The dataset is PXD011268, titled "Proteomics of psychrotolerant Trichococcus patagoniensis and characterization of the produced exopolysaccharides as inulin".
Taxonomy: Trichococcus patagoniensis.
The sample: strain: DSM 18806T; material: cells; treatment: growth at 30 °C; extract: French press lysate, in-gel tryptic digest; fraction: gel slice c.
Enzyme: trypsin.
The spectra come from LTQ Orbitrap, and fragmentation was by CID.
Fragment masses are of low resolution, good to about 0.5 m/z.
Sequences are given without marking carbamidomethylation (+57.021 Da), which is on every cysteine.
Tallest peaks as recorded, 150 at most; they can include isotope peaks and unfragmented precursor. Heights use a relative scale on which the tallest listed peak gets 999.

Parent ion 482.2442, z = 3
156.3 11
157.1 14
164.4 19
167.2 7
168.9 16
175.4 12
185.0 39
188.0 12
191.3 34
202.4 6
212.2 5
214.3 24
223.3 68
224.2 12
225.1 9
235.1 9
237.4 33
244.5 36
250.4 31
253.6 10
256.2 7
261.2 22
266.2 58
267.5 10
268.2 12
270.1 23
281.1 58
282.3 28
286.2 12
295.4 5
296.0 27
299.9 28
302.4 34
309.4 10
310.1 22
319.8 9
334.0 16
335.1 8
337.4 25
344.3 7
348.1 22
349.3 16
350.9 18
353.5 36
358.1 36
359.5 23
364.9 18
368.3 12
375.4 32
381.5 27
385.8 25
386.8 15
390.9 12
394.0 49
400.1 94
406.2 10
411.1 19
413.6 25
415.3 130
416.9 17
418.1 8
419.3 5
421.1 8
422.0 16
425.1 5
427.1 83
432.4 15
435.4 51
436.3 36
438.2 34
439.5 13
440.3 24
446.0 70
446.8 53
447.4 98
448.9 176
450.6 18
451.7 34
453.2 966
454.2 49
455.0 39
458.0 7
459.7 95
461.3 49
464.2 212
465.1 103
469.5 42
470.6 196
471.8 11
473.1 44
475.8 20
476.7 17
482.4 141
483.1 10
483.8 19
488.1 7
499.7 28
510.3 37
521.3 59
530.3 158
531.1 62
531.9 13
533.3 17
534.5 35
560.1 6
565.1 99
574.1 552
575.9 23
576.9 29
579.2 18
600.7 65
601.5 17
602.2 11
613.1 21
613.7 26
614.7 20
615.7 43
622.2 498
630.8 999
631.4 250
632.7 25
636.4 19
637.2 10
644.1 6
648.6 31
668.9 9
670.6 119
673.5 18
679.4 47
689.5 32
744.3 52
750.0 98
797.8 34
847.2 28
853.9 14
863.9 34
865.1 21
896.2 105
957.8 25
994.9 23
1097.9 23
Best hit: SPNSYFGELFKR
Estimated confidence: 98%
Mods: none
Calculated monoisotopic mass: 1443.7147 Da
Intensity explained: 46%
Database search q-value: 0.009
Protein: RpiR family transcriptional regulator (C8U37_11412, A0A2T5IHF0)
Residues: 142-153
Species: Trichococcus patagoniensis
Measured neutral mass: 1443.711 Da
Peak labels: 448.9 y7(2+), 530.3 y8(2+), 574.1 y9(2+), 630.8 y10(2+), 453.2 y11(3+), 185.0 b2, 670.6 y11-H2O(2+), 447.4 y11-H2O(3+), 281.1 b3-H2O, 565.1 y9-H2O(2+) or y9-NH3(2+), 622.2 y10-H2O(2+) or y10-NH3(2+)